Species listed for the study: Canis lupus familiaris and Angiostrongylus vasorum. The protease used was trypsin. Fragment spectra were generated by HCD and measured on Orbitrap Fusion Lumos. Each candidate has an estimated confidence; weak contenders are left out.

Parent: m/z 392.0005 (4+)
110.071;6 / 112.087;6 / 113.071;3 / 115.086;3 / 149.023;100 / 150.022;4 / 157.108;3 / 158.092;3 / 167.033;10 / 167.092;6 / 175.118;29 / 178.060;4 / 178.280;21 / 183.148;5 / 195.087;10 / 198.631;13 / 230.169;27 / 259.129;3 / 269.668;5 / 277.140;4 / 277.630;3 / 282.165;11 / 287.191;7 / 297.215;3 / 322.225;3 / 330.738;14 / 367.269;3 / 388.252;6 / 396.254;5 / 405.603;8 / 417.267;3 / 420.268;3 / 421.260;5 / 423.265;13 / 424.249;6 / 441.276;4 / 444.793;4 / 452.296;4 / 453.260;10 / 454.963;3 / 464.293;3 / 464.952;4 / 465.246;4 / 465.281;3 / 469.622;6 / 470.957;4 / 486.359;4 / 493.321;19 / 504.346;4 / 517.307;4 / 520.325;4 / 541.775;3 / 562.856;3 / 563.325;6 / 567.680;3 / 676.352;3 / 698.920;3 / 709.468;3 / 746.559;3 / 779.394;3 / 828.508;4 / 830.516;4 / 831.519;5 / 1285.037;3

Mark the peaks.
- 110.07: imm H
- 112.09: imm R-17
- 157.11: y1-18
- 158.09: y1-17
- 167.09: a2
- 175.12: y1
- 195.09: b2
- 230.17: whole tag
- 297.22: y3^3
- 405.60: y6^3
- 464.29: b8^3
- 517.31: b7^2
- 676.35: b6

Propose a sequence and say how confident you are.
GHRPLDK(tmt)K(tmt)R
ID confidence: 95%
Also possible: -

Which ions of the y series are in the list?
y1, y3 and y6.

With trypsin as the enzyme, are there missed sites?
The count is 2, after K7 and K8.

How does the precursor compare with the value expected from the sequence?
Expected m/z 392.0005; deviation +0.1 ppm.